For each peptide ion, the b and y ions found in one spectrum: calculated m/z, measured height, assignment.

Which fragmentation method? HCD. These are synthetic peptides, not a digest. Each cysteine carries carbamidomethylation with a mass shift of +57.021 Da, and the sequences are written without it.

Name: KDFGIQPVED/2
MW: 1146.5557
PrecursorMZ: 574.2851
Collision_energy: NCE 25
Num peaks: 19
134.04 13 y1
244.13 4 b2
263.09 29 y2
345.18 10 b6(2+)
362.16 3 y3
391.20 4 b3
393.71 21 b7(2+)
443.25 10 b8(2+)
448.22 2 b4
459.21 70 y4
507.77 12 b9(2+)
561.30 40 b5
587.27 23 y5
689.36 100 b6
757.37 2 y7
786.41 3 b7
885.48 66 b8
904.44 1 y8
1014.53 11 b9

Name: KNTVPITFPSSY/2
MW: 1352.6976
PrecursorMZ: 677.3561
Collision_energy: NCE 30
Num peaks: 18
182.08 18 y1
243.15 9 b2
269.11 28 y2
344.19 3 b3
356.15 5 y3
377.73 2 b7(2+)
443.26 41 b4
453.20 100 y4
499.79 1 b9(2+)
540.31 2 b5
600.27 19 y5
653.40 12 b6
754.45 16 b7
901.51 50 b8
911.45 33 y8
1010.52 1 y9
1085.60 8 b10
1172.63 5 b11

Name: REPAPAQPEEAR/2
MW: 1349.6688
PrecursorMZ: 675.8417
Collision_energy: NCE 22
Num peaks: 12
175.12 18 y1
246.16 100 y2
286.15 32 b2
375.20 22 y3
454.24 6 b4
750.39 20 b7
897.44 6 y8
976.48 8 b9
1065.53 39 y10
1105.53 76 b10
1176.56 9 b11
1194.57 11 y11

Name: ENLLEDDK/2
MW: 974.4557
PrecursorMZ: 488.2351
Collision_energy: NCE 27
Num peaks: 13
147.11 6 y1
244.09 22 b2
262.14 26 y2
310.15 2 y5(2+)
357.18 9 b3
366.69 8 y6(2+)
377.17 31 y3
423.71 1 y7(2+)
506.21 100 y4
599.30 1 b5
619.29 79 y5
732.38 33 y6
846.42 4 y7

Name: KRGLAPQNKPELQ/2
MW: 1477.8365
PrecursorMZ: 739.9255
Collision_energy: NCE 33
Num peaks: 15
147.08 47 y1
260.16 28 y2
285.20 6 b2
455.31 9 b4
486.26 91 y4
497.30 16 b9(2+)
526.35 55 b5
545.83 12 b10(2+)
610.35 50 b11(2+)
614.35 12 y5
666.89 98 b12(2+)
751.46 16 b7
865.50 24 b8
953.51 17 y8
993.60 100 b9